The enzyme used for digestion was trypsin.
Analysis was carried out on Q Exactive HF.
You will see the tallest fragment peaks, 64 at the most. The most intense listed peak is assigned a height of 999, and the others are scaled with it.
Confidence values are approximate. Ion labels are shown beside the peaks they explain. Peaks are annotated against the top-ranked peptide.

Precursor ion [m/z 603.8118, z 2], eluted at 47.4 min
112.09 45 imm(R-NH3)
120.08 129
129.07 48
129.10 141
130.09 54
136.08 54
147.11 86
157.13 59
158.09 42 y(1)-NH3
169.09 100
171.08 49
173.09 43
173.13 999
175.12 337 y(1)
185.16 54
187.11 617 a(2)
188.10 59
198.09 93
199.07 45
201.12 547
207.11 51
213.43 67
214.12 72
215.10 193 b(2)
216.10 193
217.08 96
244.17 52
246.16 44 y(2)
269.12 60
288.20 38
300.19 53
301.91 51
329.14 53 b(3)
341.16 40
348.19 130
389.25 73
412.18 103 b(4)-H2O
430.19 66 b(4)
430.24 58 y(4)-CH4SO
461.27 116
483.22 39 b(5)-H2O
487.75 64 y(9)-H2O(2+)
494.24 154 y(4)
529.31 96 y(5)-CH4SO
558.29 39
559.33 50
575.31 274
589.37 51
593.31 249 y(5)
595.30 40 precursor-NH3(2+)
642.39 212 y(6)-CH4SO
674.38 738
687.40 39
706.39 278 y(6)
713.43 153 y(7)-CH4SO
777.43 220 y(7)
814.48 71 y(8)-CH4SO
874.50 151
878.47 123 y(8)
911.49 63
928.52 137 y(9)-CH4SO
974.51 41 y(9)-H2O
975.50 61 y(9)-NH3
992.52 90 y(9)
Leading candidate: DVNTALVM(+15.99)TAR
How sure: 0.99
Modified residues: oxidation on M8 | Calculated mass: 1205.6074 Da | Bonds covered: 8 of 10 | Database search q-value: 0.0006 | Measured neutral mass: 1205.609 Da | Peptide ends: one end was not made by the enzyme | Order not fixed by the main ion series: D1-V2, M8-T9